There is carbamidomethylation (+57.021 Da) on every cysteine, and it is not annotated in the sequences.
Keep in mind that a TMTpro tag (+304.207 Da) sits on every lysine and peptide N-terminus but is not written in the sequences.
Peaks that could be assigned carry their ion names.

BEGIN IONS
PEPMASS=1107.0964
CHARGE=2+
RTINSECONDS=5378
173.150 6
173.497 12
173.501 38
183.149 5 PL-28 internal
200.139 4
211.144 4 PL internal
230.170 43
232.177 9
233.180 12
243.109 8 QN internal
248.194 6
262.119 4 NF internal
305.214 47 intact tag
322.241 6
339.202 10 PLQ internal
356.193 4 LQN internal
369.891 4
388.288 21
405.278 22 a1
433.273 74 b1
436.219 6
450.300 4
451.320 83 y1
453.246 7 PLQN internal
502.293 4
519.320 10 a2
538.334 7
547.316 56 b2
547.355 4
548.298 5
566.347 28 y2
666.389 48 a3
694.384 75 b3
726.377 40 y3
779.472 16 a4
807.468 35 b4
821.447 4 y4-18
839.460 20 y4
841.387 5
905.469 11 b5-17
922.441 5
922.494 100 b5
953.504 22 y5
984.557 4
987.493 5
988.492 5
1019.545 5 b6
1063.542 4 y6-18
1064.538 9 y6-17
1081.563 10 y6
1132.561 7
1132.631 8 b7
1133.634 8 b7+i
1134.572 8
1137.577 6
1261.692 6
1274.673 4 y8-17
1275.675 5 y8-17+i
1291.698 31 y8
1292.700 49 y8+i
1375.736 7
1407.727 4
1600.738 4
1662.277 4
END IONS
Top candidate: QNFIDPLQNLCDK
ID confidence: near certain
Calculated monoisotopic mass: 2212.1807 Da; Precursor mass error: -1.1 ppm; Explained intensity: 77%; Backbone bonds with an ion: 12 of 12; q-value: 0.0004; Organism: Rattus norvegicus; Measured neutral mass: 2212.178 Da

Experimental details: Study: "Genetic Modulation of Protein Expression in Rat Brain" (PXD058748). This sample is of Rattus norvegicus origin. Sample conditions: material: whole brain. Digest: trypsin. MS/MS on Orbitrap Fusion, fragmentation by HCD.